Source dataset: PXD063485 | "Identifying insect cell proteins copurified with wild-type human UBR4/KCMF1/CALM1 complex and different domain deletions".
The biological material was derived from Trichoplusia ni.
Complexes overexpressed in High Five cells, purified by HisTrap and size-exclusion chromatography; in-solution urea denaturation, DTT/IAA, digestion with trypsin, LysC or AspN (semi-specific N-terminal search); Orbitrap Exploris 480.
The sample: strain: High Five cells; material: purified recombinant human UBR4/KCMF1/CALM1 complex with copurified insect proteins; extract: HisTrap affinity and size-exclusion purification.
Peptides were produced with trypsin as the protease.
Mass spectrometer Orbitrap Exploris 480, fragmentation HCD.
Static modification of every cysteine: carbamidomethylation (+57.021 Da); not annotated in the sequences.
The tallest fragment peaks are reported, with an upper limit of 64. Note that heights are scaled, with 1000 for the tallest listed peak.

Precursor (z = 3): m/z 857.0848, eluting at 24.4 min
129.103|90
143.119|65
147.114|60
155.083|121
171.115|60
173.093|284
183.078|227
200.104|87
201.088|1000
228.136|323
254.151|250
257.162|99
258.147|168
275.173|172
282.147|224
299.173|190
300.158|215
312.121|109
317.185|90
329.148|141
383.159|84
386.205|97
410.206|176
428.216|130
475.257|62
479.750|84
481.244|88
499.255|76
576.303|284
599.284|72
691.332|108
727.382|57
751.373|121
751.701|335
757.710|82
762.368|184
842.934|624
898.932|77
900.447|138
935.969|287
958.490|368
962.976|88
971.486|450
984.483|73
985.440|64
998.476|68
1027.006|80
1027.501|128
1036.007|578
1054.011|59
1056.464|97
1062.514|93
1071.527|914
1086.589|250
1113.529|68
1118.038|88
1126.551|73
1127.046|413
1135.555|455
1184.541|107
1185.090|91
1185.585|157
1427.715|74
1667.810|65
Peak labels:
- 129.103: y1-H2O
- 143.119: int AV-CO
- 147.114: y1
- 171.115: int AV
- 173.093: a2
- 183.078: b2-H2O
- 200.104: int QA
- 201.088: b2
- 228.136: int VQ
- 257.162: y2-H2O
- 258.147: y2-NH3
- 275.173: y2
- 282.147: b3-H2O
- 299.173: int AVQ
- 300.158: b3
- 329.148: int QAE
- 386.205: y3-H2O
- 410.206: b4-H2O
- 428.216: b4
- 475.257: y4
- 479.750: y9^2
- 481.244: b5-H2O
- 499.255: b5
- 576.303: y5
- 691.332: y6
- 762.368: y7
- 842.934: y15^2
- 900.447: y16^2
- 935.969: y17^2
- 958.490: y9
- 962.976: y18-NH3^2
- 971.486: y18^2
- 1027.006: y19-H2O^2
- 1027.501: y19-NH3^2
- 1036.007: y19^2
- 1062.514: y20-H2O^2
- 1071.527: y20^2
- 1086.589: y10
- 1126.551: y21-H2O^2
- 1127.046: y21-NH3^2
- 1135.555: y21^2
- 1185.090: y22^2
- 1185.585: y22^2+i
- 1427.715: y13
Leading candidate: EAVQAEAADTRPEDKPVADTAEQK
Posterior probability: 99%
Error: +0.9 ppm
Intensity explained: 83%
Backbone bonds with an ion: 17 of 23
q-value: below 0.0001
Organism: Trichoplusia ni
Precursor neutral mass: 2568.233 Da
Order taken from the database: E1-A2, T10-R11, P12-D14, P16-V17, A21-E22